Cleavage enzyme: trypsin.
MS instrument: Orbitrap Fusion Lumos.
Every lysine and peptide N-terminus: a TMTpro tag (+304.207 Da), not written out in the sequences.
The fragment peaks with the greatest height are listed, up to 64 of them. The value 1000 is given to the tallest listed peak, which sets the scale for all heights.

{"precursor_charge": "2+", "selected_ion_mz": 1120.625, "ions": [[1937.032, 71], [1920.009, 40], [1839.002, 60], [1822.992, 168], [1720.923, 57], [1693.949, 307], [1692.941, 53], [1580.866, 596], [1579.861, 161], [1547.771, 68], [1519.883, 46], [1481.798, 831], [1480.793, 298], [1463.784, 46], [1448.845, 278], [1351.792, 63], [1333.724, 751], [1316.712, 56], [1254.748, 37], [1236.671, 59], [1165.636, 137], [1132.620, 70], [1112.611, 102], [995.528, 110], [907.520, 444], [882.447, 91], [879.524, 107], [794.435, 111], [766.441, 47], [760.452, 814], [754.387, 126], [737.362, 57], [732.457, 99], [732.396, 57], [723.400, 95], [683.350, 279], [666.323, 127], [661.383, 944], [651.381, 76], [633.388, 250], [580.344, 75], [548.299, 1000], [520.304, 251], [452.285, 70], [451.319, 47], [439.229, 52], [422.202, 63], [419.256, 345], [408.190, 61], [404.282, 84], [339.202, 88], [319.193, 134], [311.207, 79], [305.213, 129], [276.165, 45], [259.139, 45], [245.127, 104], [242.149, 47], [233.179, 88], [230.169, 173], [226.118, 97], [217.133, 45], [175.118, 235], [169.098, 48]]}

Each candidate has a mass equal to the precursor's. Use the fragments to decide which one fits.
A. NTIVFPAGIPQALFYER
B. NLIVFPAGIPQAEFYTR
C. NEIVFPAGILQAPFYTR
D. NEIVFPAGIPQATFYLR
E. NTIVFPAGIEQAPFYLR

Answer: C, NEIVFPAGILQAPFYTR. Matched ions (b and y): 7 for A, 4 for B, 19 for C, 14 for D and 7 for E.

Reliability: 99%
Peak labels: PA internal 169.098; y1 175.118; FP-28 internal 217.133; PAG internal 226.118; LQ internal 242.149; FP internal 245.127; y2-17 259.139; y2 276.165; cleaved tag 305.213; PAGI internal 339.202; PFY internal 408.190; b1 419.256; y3-17 422.202; y3 439.229; PAGIL internal 452.285; a2 520.304; b2 548.299; PAGILQ internal 580.344; a3 633.388; b3 661.383; y5-17 666.323; y5 683.350; a4 732.457; y6-17 737.362; y6 754.387; b4 760.452; a5 879.524; y7 882.447; b5 907.520; y8 995.528; b8 1132.620; y10 1165.636; y11 1236.671; y12 1333.724; y13 1480.793; y14 1579.861; y15 1692.941